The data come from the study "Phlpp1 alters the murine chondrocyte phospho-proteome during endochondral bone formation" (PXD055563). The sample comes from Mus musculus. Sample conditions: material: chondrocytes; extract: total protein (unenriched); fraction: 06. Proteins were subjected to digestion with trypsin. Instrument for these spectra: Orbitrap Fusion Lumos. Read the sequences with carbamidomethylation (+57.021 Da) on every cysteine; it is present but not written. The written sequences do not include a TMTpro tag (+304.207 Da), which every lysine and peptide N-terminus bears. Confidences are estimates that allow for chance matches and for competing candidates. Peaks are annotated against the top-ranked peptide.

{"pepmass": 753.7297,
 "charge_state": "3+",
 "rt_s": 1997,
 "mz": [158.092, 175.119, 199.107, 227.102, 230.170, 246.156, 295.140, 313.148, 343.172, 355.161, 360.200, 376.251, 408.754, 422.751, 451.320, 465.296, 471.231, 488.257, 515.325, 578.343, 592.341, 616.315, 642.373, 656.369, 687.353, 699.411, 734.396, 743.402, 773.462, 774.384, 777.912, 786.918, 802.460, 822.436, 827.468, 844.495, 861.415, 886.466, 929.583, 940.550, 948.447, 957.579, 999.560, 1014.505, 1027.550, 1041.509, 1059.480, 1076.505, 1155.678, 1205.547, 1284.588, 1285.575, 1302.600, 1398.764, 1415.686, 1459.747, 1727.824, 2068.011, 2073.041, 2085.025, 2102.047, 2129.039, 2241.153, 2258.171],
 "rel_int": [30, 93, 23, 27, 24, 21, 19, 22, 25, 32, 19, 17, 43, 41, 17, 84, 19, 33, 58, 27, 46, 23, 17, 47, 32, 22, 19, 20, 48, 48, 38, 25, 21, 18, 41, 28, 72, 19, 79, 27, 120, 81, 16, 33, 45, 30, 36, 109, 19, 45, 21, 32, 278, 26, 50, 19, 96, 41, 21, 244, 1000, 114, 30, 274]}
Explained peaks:
| m/z | ion |
|---|---|
| 175.119 | y1 +R |
| 246.156 | y2 +A |
| 360.200 | y3 +N |
| 488.257 | y4 +Q |
| 616.315 | y5 +Q |
| 687.353 | y6 +A |
| 774.384 | y7 +S |
| 861.415 | y8 +S |
| 948.447 | y9 +S |
| 1076.505 | y10 +Q |
| 1205.547 | y11 +E |
| 1302.600 | y12 +P |
| 1415.686 | y13 +L |
| 1727.824 | y16 +PSQ |
| 376.251 | b1 +A |
| 844.495 | b5 |
| 422.751 | b5(2+) |
| 957.579 | b6 +L |
| 592.341 | b8(2+) +PE |
| 656.369 | b9(2+) +Q |
| 1398.764 | b10 +S |
| 743.402 | b11(2+) +S |
| 786.918 | b12(2+) +S |
| 822.436 | b13(2+) +A |
| 886.466 | b14(2+) +Q |
| 158.092 | y1-17 |
| 343.172 | y3-17 |
| 471.231 | y4-17 |
| 1059.480 | y10-17 |
| 1284.588 | y12-18 |
| 1285.575 | y12-17 |
| 515.325 | b2-17 |
| 699.411 | b4-17 |
| 827.468 | b5-17 |
| 940.550 | b6-17 |
| 734.396 | b11-18(2+) |
| 777.912 | b12-18(2+) |
| 929.583 | a6 |
| 199.107 | int. PE-28 |
| 227.102 | int. PE |
| 295.140 | int. PSQ-18 |
| 313.148 | int. PSQ |
| 355.161 | int. PEQ |
Best match: ARPSQLPEQSSSAQQNAR, 0.99
Elemental formula: C86[13C]7H156N30[15N]2O33
Error: -0.7 ppm
Share of listed intensity explained: 48%
Bonds covered: 15 of 17
Protein match: Isoform 2 of Kinesin-like protein KIF2A (Kif2a, P28740-2)
Location: 90-107
Species: Mus musculus
Residues the ladder does not order: P3-Q5